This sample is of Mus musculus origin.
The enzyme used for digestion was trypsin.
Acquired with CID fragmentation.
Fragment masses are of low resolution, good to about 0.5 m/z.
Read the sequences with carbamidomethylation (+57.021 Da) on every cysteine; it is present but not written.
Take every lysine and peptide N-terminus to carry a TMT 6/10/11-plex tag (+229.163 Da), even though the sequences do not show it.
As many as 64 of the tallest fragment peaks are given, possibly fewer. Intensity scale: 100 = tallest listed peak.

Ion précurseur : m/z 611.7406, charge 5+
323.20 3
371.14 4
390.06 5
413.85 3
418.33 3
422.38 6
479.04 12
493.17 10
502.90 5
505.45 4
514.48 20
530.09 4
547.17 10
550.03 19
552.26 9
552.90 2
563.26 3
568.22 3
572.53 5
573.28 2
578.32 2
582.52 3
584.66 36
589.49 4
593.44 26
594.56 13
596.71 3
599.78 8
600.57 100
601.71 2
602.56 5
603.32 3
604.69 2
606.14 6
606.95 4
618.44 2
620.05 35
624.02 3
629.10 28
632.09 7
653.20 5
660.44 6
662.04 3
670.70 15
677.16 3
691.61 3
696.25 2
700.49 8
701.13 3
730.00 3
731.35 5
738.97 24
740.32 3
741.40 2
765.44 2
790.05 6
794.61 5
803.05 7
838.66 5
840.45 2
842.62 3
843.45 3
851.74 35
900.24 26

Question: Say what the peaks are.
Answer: 418.33 (y4); 738.97 (y14++); 493.17 (y14+++); 851.74 (y16++ +PQ); 900.24 (y17++ +P); 600.57 (y17+++); 479.04 (b7++); 550.03 (b9++ +AA); 593.44 (b10++ +S); 629.10 (b11++ +A); 514.48 (b8++ or b3); 670.70 (y13++ or y20-H2O+++)

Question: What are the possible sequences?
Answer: RGAESILAASAPPQHQERPGAVAIGSVR (confidence 99%)

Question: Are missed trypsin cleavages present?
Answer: Uncut after R1; total 1.

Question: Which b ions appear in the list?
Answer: b7, b9, b10 and b11.

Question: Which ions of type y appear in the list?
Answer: y4, y14, y16 and y17.